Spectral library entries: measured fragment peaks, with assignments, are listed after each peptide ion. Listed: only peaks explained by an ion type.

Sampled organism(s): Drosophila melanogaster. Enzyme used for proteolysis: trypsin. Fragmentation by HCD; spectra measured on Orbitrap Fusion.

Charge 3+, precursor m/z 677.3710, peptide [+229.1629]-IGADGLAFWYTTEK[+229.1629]
	'120.081': 44 = Imm-F
	'136.075': 23 = Imm-Y
	'159.091': 89 = Imm-W
	'175.107': 2 = int TT-CO
	'185.091': 3 = int TT-H2O
	'203.102': 2 = int TT
	'230.170': 28 = whole tag
	'237.123': 4 = int YT-CO
	'265.118': 3 = int YT
	'306.159': 5 = int FW-CO
	'315.258': 3 = a1
	'322.154': 7 = int WY-CO
	'334.154': 6 = int FW
	'343.253': 8 = b1
	'350.149': 2 = int WY
	'376.274': 44 = y1
	'400.275': 3 = b2
	'471.311': 7 = b3
	'487.306': 5 = y2-H2O
	'505.317': 38 = y2
	'586.338': 29 = b4
	'588.353': 3 = y3-H2O
	'606.364': 46 = y3
	'643.359': 48 = b5
	'689.402': 4 = y4-H2O
	'707.412': 61 = y4
	'728.448': 18 = a6
	'756.443': 54 = b6
	'799.485': 9 = a7
	'827.480': 100 = b7
	'852.465': 8 = y5-H2O
	'870.475': 36 = y5
	'946.554': 13 = a8
	'974.548': 60 = b8
	'1038.543': 2 = y6-H2O
	'1056.553': 6 = y6
	'1057.556': 6 = y6 isotope
	'1132.631': 4 = a9
	'1160.627': 5 = b9
	'1161.629': 6 = b9 isotope
Confidence: confident

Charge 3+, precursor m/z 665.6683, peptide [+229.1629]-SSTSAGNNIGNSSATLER
	'158.092': 3 = y1-NH3
	'172.072': 5 = int GN
	'175.119': 23 = y1
	'229.093': 3 = int NN
	'230.170': 14 = whole tag
	'287.135': 3 = y2-NH3
	'304.161': 4 = y2
	'317.202': 4 = b1
	'400.219': 3 = y3-NH3
	'404.233': 5 = b2
	'417.243': 4 = y3
	'477.286': 2 = a3
	'487.270': 4 = b3-H2O
	'501.266': 3 = y4-NH3
	'505.281': 13 = b3
	'518.293': 8 = y4
	'564.319': 4 = a4
	'574.303': 17 = b4-H2O
	'589.330': 10 = y5
	'592.313': 32 = b4
	'635.355': 7 = a5
	'645.341': 5 = b5-H2O
	'663.351': 28 = b5
	'676.362': 15 = y6
	'720.372': 35 = b6
	'763.394': 17 = y7
	'806.421': 6 = a7
	'834.415': 34 = b7
	'860.408': 4 = y8-NH3
	'877.437': 16 = y8
	'916.448': 7 = y9-H2O
	'917.431': 15 = y9-NH3
	'920.461': 6 = a8
	'931.431': 11 = b8-NH3
	'934.458': 100 = y9
	'948.458': 38 = b8
	'1047.542': 9 = y10
Confidence: confident

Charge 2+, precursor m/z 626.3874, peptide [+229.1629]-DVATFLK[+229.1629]
	'120.081': 10 = Imm-F
	'230.170': 100 = whole tag
	'345.196': 75 = b1
	'376.275': 68 = y1
	'416.270': 25 = a2
	'444.264': 50 = b2
	'487.306': 8 = a3
	'489.358': 27 = y2
	'515.301': 52 = b3
	'588.354': 9 = a4
	'598.338': 17 = b4-H2O
	'616.349': 59 = b4
	'617.382': 9 = precursor-H2O++
	'636.426': 21 = y3
	'735.422': 23 = a5
	'737.474': 24 = y4
	'745.407': 21 = b5-H2O
	'763.417': 63 = b5
	'808.511': 24 = y5
	'848.506': 7 = a6
	'876.501': 42 = b6
	'907.579': 17 = y6
Confidence: confident

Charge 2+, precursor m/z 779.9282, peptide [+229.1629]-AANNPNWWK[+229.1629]
	'159.091': 9 = Imm-W
	'212.102': 9 = int NP
	'230.170': 100 = whole tag
	'273.212': 22 = a1
	'301.206': 35 = b1
	'344.248': 9 = a2
	'372.243': 23 = b2
	'376.274': 55 = y1
	'398.181': 7 = int PNW
	'458.291': 9 = a3
	'486.286': 34 = b3
	'562.353': 45 = y2
	'572.334': 25 = a4
	'583.302': 4 = b4-NH3
	'600.329': 57 = b4
	'697.381': 7 = b5
	'748.432': 24 = y3
	'771.415': 18 = precursor-NH3++
	'783.429': 8 = a6
	'794.398': 5 = b6-NH3
	'811.424': 31 = b6
	'845.450': 5 = y4-NH3
	'862.475': 8 = y4
	'959.527': 48 = y5
	'969.508': 15 = a7
	'980.478': 3 = b7-NH3
	'997.503': 13 = b7
	'1073.570': 7 = y6
	'1183.579': 6 = b8
	'1187.613': 5 = y7
	'1258.649': 6 = y8
Confidence: confident

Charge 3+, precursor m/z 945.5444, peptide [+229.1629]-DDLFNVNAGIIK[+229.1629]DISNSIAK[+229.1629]
	'120.081': 25 = Imm-F
	'230.169': 100 = whole tag
	'345.196': 18 = b1
	'376.274': 51 = y1
	'447.311': 31 = y2
	'460.223': 76 = b2
	'560.394': 6 = y3
	'573.307': 32 = b3
	'647.426': 12 = y4
	'692.379': 10 = a4
	'720.374': 26 = b4
	'761.470': 8 = y5
	'773.980': 6 = y10++
	'834.418': 48 = b5
	'848.502': 23 = y6
	'880.010': 6 = b12++
	'880.510': 10 = b12++ isotope
	'905.492': 9 = a6
	'929.008': 6 = b13-NH3++
	'933.487': 23 = b6
	'937.521': 19 = b13++
	'938.024': 32 = b13++ isotope
	'939.872': 10 = precursor-NH3+++
	'940.203': 22 = precursor-NH3+++ isotope
	'951.572': 11 = y14++
	'961.585': 20 = y7
	'1047.524': 12 = b7
	'1076.612': 16 = y8
	'1118.559': 11 = b8
	'1129.611': 8 = b17-NH3++
	'1131.664': 7 = y17++
	'1175.584': 15 = b9
	'1288.670': 6 = b10
	'1289.672': 8 = b10 isotope
	'1401.752': 7 = b11
	'1433.866': 9 = y9
Confidence: confident

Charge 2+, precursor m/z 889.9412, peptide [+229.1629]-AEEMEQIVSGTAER
	'158.092': 7 = y1-NH3
	'175.119': 54 = y1
	'201.087': 5 = int AE
	'230.170': 69 = whole tag
	'258.108': 6 = int EQ
	'261.090': 4 = int EM
	'273.212': 24 = a1
	'287.134': 9 = y2-NH3
	'301.207': 31 = b1
	'304.161': 4 = y2
	'358.171': 9 = y3-NH3
	'375.198': 7 = y3
	'389.148': 6 = int MEQ
	'402.254': 18 = a2
	'430.249': 38 = b2
	'476.245': 5 = y4
	'516.240': 5 = y5-NH3
	'531.296': 19 = a3
	'533.267': 13 = y5
	'559.291': 53 = b3
	'602.290': 4 = y6-H2O
	'603.272': 7 = y6-NH3
	'620.298': 22 = y6
	'662.337': 8 = a4
	'690.332': 38 = b4
	'719.367': 22 = y7
	'791.379': 12 = a5
	'819.374': 53 = b5
	'832.451': 16 = y8
	'880.937': 18 = precursor-H2O++
	'919.438': 15 = a6
	'929.422': 4 = b6-H2O
	'943.481': 6 = y9-NH3
	'947.432': 100 = b6
	'960.509': 27 = y9
	'1032.522': 7 = a7
	'1060.516': 46 = b7
	'1089.551': 20 = y10
	'1159.584': 21 = b8
	'1220.591': 29 = y11
	'1246.616': 7 = b9
	'1331.623': 6 = y12-H2O
	'1349.634': 20 = y12
	'1460.665': 4 = y13-H2O
	'1478.675': 18 = y13
Confidence: confident